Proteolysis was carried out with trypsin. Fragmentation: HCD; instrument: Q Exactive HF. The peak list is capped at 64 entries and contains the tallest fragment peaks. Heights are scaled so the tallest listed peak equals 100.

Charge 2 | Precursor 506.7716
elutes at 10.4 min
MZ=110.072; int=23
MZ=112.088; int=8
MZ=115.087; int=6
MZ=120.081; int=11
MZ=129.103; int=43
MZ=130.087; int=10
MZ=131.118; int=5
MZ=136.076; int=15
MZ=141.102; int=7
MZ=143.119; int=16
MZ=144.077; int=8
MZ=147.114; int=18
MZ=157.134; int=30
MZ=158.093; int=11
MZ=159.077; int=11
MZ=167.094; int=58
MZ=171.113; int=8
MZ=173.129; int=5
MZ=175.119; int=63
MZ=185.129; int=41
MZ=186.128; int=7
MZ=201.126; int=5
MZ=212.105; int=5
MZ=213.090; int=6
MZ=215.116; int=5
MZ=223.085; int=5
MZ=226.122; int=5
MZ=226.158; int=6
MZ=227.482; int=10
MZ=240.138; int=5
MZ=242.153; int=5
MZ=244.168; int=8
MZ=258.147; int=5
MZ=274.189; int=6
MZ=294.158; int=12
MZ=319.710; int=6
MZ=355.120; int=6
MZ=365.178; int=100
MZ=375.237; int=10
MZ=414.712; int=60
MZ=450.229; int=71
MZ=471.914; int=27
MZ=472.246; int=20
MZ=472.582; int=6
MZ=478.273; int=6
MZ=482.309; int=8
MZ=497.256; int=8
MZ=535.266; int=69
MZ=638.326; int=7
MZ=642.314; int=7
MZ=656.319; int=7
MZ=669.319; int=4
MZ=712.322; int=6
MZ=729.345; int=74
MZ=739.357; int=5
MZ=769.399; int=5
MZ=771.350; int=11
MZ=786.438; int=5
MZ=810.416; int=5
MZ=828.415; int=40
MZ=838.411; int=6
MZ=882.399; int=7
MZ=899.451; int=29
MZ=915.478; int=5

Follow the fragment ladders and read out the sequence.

The neutral mass calculated from the precursor m/z 506.7716 and charge 2+ is 1011.529 Da.

y series from the C-terminal end, starting value H2O + H+ (19.018):
y1 175.119: +156.101 = R
y2 274.189: +99.070 = V
y3 375.237: +101.048 = T
y4 535.266: +160.029 = C(+57.02)
y5 729.345: +194.079 = H(+57.02)
y6 828.415: +99.070 = V
y7 899.451: +71.036 = A
Step from the last y ion to MH+: 113.08 = L/I

With a proton (1.007) as the starting point, the b ladder from the N-terminus reads:
b2 185.129: +184.122 = maybe A + L/I; order not shown
b4 478.273: +293.144 = maybe H + R; order not shown
b6 739.357: +261.084 = maybe C(+57.02) + T, or M(+15.99) + N; order not shown
Gap from the last b ion to MH+ - H2O: 255.17 = maybe R + V; order not shown

The sequence assigned to this spectrum is IAVH[Carbamidomethyl]C[Carbamidomethyl]TVR, and its computed mass is 1011.528 Da. Note that the steps do not separate L from I.

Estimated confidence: 90%
Fragment annotation: 175.12 (y1); 274.19 (y2); 375.24 (y3); 535.27 (y4); 729.35 (y5); 365.18 (y5 2+); 828.42 (y6); 414.71 (y6 2+); 899.45 (y7); 450.23 (y7 2+); 185.13 (b2); 478.27 (b4); 739.36 (b6); 158.09 (y1-NH3); 712.32 (y5-NH3); 157.13 (a2); 143.12 (int. AV-CO); 171.11 (int. AV); 173.13 (int. TV-CO); 201.13 (int. TV); 294.16 (int. VH[Carbamidomethyl]); 355.12 (int. H[Carbamidomethyl]C[Carbamidomethyl]); 110.07 (H immonium); 112.09 (R-NH3 immonium)